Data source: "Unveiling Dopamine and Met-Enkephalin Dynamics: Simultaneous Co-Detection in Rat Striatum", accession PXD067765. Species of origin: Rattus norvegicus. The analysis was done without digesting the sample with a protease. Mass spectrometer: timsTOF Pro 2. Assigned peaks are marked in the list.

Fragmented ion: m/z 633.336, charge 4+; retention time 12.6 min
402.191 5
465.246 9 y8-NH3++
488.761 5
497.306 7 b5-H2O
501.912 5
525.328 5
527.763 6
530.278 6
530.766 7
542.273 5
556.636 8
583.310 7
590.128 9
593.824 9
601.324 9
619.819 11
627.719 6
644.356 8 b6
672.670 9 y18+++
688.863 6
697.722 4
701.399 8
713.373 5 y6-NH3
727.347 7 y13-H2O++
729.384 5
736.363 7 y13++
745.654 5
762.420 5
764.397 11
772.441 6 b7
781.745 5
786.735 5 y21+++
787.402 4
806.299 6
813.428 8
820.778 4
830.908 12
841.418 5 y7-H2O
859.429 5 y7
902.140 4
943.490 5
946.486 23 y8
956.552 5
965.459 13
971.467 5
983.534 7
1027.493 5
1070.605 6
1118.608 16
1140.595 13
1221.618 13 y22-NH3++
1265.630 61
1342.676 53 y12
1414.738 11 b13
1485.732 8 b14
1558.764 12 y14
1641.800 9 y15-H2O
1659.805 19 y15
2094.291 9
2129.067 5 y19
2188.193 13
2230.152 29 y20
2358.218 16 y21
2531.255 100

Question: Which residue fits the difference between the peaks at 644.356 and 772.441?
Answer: Peak-to-peak difference 128.085; matches lysine (K), residue mass 128.095.

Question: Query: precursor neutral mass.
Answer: The calculation (m/z − 1.00728) × 4 returns 2529.315 Da.

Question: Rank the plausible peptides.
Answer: {"ATKTLEKVTSEPEAVSEKREIQG": 0.99}

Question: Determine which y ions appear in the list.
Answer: y7, y8, y12, y13, y14, y15, y18, y19, y20 and y21.

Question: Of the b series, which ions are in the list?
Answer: b6, b7, b13 and b14.

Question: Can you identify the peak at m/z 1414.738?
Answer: You are looking at b13 at m/z 1414.738, which corresponds to the first 13 residues (ATKTLEKVTSEPE), charge 1+.

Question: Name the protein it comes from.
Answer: Microtubule-associated protein 2 (Map2, P15146), residues 513 to 535.